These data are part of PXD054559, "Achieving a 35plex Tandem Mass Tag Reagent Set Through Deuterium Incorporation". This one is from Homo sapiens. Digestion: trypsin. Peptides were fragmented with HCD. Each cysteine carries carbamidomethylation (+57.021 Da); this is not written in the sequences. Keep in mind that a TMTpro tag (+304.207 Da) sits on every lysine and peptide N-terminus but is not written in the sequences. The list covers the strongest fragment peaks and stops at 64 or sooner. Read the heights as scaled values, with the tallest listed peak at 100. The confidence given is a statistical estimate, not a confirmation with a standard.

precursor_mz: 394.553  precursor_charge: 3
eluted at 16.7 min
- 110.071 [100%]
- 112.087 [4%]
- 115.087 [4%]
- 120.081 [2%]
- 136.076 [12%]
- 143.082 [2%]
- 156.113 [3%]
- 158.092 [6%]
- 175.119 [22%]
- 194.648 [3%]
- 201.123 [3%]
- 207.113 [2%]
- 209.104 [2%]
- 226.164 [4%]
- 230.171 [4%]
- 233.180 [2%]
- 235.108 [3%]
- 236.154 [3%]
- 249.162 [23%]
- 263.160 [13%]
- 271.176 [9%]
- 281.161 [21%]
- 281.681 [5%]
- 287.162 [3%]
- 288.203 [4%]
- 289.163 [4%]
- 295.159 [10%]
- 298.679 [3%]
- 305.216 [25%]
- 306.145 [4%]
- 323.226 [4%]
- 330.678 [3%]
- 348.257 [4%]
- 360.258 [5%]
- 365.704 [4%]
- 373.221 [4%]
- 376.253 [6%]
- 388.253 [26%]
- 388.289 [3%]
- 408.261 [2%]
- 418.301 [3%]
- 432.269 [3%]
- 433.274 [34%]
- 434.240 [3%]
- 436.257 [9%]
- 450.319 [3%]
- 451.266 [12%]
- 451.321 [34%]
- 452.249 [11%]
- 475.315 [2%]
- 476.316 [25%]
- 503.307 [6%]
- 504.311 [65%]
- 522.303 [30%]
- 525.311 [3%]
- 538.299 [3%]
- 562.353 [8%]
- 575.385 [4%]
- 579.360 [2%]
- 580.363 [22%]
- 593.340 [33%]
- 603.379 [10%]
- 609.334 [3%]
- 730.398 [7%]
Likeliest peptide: M(ox)HAAYIR (firm)
Theoretical neutral mass: 1180.6348 Da
Explained intensity: 44%
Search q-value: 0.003
Fragment ions: 110.071 (imm H); 593.340 (y5+); 522.303 (y4+); 305.216 (cleaved tag); 175.119 (y1+); 136.076 (imm Y); 451.266 (y3+); 452.249 (b1+); 295.159 (b2++); 271.176 (y2-NH3+); 730.398 (y6+); 158.092 (y1-NH3+); 288.203 (y2+); 365.704 (y6++); 306.145 (AAY internal); 373.221 (precursor-CH4SO+++); 112.087 (imm R-NH3); 434.240 (y3-NH3+); 525.311 (b2-CH4SO+); 330.678 (b3++)